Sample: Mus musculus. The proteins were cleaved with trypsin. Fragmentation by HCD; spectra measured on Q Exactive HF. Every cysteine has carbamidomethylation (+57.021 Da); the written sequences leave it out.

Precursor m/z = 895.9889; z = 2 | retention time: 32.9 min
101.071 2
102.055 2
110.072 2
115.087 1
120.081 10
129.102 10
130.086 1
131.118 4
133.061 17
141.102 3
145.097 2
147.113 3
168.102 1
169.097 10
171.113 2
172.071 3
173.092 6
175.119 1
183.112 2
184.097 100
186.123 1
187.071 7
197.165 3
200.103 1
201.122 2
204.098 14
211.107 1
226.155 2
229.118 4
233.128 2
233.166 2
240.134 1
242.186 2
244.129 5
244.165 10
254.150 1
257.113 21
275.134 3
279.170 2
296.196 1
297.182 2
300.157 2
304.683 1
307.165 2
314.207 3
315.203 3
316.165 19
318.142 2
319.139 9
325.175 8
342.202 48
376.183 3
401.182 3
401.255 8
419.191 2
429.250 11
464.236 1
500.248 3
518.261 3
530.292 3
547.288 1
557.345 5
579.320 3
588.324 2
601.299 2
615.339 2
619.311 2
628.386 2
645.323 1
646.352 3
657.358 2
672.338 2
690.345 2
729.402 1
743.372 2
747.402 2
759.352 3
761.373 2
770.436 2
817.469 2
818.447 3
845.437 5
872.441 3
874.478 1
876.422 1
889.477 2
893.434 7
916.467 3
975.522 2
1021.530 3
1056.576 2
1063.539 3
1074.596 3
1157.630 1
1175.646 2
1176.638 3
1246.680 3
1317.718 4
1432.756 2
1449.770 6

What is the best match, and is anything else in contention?
LK(+100.02)PAFIKPYGTVTAAN [high]

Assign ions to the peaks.
  120.081 F immonium
  133.061 y1
  187.071 y2-NH3
  204.098 y2
  244.129 int(TAA)
  275.134 y3
  314.207 a2
  316.165 int(PAF)
  318.142 int(PYG)
  325.175 b2-NH3
  342.202 b2
  376.183 y4
  419.191 int(PYGT)
  429.250 int(PAFI)
  518.261 int(PYGTV)
  557.345 int(PAFIK)
  619.311 int(PYGTVT)
  657.358 b5
  770.436 b6
  893.434 y9
  1021.530 y10
  1432.756 y14-NH3
  1449.770 y14

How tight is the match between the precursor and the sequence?
The calculated m/z comes out at 895.9880, for an error of +1.0 ppm.

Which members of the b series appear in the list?
b2, b5 and b6.

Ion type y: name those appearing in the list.
y1, y2, y3, y4, y9, y10 and y14.